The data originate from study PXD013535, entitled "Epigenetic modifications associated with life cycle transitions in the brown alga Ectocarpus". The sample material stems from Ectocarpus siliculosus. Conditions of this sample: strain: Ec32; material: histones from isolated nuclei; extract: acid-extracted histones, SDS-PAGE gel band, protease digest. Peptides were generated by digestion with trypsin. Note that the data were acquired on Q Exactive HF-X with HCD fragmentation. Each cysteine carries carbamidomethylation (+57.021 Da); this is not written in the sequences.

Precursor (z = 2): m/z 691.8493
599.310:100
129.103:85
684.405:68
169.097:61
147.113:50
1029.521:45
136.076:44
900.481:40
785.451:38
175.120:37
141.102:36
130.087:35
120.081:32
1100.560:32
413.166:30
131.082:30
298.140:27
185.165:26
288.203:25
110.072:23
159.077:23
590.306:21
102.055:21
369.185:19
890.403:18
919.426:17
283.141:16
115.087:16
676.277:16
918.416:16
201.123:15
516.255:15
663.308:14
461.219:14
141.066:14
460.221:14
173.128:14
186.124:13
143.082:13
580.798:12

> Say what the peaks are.
102.055 E immonium, 175.120 y1, 283.141 b4, 288.203 y2, 298.140 internal PAE, 413.166 internal PAED, 590.306 y11-H2O 2+, 599.310 y11 2+, 684.405 y6, 785.451 y7, 900.481 y8, 1029.521 y9, 1100.560 y10

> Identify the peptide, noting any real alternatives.
GGAPAEDTPVAELR
Confidence: 99%